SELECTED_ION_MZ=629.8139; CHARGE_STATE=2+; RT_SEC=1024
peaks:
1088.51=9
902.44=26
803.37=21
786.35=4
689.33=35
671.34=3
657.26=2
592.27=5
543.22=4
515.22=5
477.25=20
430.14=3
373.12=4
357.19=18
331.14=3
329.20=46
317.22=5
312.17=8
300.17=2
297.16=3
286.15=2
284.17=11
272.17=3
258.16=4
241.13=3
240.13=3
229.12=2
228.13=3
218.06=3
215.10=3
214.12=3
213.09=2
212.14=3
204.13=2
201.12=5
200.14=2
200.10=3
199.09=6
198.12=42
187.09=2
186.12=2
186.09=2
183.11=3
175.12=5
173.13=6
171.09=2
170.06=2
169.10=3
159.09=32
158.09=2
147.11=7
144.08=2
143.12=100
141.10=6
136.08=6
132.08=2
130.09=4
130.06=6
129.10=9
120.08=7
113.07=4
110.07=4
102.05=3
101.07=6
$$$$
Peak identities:
m/z 147.11: y1 +K
m/z 317.22: y3 +GL
m/z 477.25: y4 +C(cam)
m/z 592.27: y5 +D
m/z 689.33: y6 +P
m/z 803.37: y7 +N
m/z 902.44: y8 +V
m/z 1088.51: y9 +W
m/z 357.19: b2 +(cam)-LW
m/z 129.10: y1-H2O
m/z 130.09: y1-NH3
m/z 786.35: y7-NH3
m/z 143.12: a1
m/z 329.20: a2
m/z 186.12: internal-VN-CO
m/z 213.09: internal-PD
m/z 214.12: internal-VN
m/z 218.06: internal-C(cam)G
m/z 258.16: internal-WV-CO
m/z 286.15: internal-WV
m/z 331.14: internal-C(cam)GL
m/z 373.12: internal-PDC(cam)
m/z 430.14: internal-PDC(cam)G
m/z 543.22: internal-PDC(cam)GL
m/z 159.09: imm. W
Interpretation: (cam)-LWVNPDC(cam)GLK
ID confidence: 85%
Modifications: carbamidomethylation on the N-terminus and carbamidomethylation on C7 | Formula: C56H87N15O16S | Monoisotopic mass: 1257.6176 Da | Error: -3.5 ppm | Explained intensity: 67% | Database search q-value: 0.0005 | Observed mass: 1257.613 Da

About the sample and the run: The digest was prepared with trypsin. Mass spectrometer Q Exactive HF, fragmentation HCD.